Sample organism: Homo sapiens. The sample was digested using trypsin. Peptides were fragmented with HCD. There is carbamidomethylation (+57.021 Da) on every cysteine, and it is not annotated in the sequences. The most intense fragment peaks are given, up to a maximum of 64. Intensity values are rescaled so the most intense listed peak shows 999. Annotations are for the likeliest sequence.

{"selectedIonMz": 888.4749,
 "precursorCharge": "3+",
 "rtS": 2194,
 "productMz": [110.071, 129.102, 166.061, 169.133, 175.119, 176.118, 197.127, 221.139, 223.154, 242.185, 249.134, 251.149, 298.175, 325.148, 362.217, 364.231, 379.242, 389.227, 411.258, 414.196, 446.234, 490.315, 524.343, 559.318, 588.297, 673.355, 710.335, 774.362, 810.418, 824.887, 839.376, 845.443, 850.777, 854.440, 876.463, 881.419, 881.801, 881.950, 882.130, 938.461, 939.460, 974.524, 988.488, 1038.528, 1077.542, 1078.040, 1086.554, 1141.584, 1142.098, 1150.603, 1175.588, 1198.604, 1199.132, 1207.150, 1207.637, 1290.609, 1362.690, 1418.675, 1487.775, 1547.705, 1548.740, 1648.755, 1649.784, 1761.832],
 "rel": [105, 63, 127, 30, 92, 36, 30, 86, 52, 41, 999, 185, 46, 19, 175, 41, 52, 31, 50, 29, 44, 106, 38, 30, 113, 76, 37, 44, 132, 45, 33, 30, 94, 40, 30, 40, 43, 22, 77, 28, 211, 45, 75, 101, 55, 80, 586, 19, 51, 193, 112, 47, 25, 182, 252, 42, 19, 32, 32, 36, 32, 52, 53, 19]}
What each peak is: 110.071: H immonium, 169.133: int. PV-28, 175.119: y1, 197.127: int. PV, 223.154: a2, 242.185: int. LK, 251.149: b2, 298.175: int. PVT, 364.231: b3, 379.242: int. HLK, 411.258: int. PVTL, 446.234: y4, 524.343: int. PVTLL, 559.318: y5, 588.297: y10^2, 673.355: y6, 774.362: y13^2, 810.418: y7, 824.887: y14^2, 850.777: y22^3, 881.419: y15^2, 939.460: y8, 988.488: y17^2, 1038.528: y9, 1077.542: y19-18^2, 1078.040: y19-17^2, 1086.554: y19^2, 1141.584: y20-18^2, 1142.098: y20-17^2, 1150.603: y20^2, 1175.588: y10, 1207.150: y21^2, 1290.609: y11, 1418.675: y12, 1547.705: y13, 1648.755: y14, 1761.832: y15
Sequence: IHLKPVTLLTEQDHVEHNLAAER
Posterior probability: 99%
Alternative assignments: none
Bond coverage: 18 of 22; Residues the ladder does not order: P5-V6, T7-L8, A20-E22